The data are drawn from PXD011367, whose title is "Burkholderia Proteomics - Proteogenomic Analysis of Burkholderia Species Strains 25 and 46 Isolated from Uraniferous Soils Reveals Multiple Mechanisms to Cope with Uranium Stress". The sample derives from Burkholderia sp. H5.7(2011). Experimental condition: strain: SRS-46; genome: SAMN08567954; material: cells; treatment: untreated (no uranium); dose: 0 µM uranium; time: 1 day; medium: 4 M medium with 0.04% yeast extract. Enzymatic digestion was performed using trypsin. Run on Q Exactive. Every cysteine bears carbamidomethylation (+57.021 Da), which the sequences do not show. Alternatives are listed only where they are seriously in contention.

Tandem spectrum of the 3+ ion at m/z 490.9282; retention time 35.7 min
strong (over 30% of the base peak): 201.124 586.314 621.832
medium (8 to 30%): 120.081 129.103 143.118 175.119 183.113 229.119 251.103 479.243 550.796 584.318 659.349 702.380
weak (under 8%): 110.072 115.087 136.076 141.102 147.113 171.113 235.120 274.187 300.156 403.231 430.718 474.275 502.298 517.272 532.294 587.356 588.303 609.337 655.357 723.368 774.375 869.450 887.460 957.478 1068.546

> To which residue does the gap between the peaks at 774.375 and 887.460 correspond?
The observed gap, 113.085, agrees with the residue mass of leucine or isoleucine (L/I), 113.084.

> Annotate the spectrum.
175.12 y1
201.12 a2
229.12 b2
300.16 b3
517.27 y4
550.80 y10²⁺
584.32 b6
586.31 y11²⁺
621.83 y12²⁺
659.35 y6
774.38 y7
869.45 y8-H2O
887.46 y8

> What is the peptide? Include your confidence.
{"DLAAGRLDAALNDR": "98%"}

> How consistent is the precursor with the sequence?
+2.8 ppm, based on a calculated m/z of 490.9268.

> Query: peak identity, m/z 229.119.
m/z 229.119 = b2; the first 2 residues (DL), charge 1+.